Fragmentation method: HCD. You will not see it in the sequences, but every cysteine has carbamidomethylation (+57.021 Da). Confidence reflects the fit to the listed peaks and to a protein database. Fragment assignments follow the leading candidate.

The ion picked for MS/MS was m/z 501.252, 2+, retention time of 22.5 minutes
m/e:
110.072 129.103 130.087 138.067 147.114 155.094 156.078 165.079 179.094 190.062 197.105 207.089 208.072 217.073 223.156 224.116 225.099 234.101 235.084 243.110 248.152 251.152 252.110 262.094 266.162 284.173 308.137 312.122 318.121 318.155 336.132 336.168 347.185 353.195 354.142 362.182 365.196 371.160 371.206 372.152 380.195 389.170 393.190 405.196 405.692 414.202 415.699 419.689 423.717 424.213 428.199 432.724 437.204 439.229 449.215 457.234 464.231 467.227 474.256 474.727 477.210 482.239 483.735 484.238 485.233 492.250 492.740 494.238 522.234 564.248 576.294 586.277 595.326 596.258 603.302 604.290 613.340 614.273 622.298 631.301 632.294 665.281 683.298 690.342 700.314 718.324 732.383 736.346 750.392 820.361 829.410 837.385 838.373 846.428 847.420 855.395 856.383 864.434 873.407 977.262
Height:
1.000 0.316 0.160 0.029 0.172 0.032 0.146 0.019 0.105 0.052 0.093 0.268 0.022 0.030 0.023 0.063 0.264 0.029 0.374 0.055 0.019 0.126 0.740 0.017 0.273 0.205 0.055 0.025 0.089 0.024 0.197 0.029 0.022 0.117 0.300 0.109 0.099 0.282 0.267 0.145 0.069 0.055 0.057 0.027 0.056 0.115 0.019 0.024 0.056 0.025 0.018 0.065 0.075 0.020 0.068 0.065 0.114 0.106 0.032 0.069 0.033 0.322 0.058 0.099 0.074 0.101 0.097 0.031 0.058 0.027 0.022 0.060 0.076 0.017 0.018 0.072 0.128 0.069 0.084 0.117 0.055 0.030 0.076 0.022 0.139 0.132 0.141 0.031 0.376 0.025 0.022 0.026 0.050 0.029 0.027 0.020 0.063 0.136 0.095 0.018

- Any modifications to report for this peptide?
  No, none to report.

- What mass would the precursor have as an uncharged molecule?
  Applying (m/z − 1.00728) × 2 yields 1000.489 Da.

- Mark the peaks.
  y1 +K	147.114
y2 +H	284.173
y3 +S	371.206
y5 +LE	613.340
y6 +H	750.392
y7 +N	864.434
y7++	432.724
b2 +HN	252.110
b3 +H	389.170
b5 +LE	631.301
b6 +S	718.324
b7 +H	855.395
b7++	428.199
y1-H2O	129.103
y1-NH3	130.087
y2-H2O	266.162
y3-H2O	353.195
y4-H2O	482.239
y5-H2O	595.326
y6-H2O	732.383
y7-H2O	846.428
y7-NH3	847.420
y7-H2O++	423.717
y7-NH3++	424.213
b2-H2O	234.101
b2-NH3	235.084
b3-H2O	371.160
b4-H2O	484.238
b4-NH3	485.233
b5-NH3	614.273
b6-H2O	700.314
b7-H2O	837.385
b7-NH3	838.373
b7-NH3++	419.689
a2	224.116
a5	603.302
precursor-H2O++	492.250
precursor-NH3++	492.740
int SH-CO	197.105
int SH-H2O	207.089
int HL-CO	223.156
int SH	225.099
int HL	251.152
int ESH-H2O	336.132
int ESH	354.142
int HLE-H2O	362.182
int NHL	365.196
int HLE	380.195
int HLES	467.227
int NHLE	494.238
imm. H	110.072

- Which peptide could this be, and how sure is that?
  HNHLESHK (prob. 0.98)

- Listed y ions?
  y1, y2, y3, y5, y6 and y7.

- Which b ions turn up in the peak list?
  b2, b3, b5, b6 and b7.